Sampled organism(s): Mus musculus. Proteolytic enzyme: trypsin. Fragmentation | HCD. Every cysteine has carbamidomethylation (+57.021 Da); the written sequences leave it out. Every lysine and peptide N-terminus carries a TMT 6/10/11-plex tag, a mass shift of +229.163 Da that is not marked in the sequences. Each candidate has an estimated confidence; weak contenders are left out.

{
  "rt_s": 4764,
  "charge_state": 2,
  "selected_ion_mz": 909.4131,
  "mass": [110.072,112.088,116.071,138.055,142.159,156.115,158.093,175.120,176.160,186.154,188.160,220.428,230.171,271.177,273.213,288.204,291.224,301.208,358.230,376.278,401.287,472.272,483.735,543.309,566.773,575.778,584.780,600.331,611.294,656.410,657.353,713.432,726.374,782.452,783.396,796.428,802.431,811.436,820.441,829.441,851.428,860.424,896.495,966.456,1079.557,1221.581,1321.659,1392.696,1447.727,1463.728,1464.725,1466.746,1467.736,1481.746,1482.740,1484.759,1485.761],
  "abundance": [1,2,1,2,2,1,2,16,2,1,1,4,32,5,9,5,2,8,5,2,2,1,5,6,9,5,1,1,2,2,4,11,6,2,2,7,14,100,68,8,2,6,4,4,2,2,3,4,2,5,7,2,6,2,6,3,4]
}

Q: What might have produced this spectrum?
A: AGGGAGGS[Phospho]GGS[Phospho]GPSAILR (confidence 99%)

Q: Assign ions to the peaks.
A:
112.09	imm(R-NH3)
158.09	y1-NH3
175.12	y1
230.17	cleaved tag
271.18	y2-NH3
273.21	a1
288.20	y2
301.21	b1
358.23	b2
401.29	y3
472.27	b4
543.31	b5
600.33	b6
656.41	y6
657.35	b7
713.43	y7
726.37	b8-H3PO4
782.45	y8-H3PO4
783.40	b9-H3PO4
860.42	precursor-H3PO4 2+
896.50	y10-H3PO4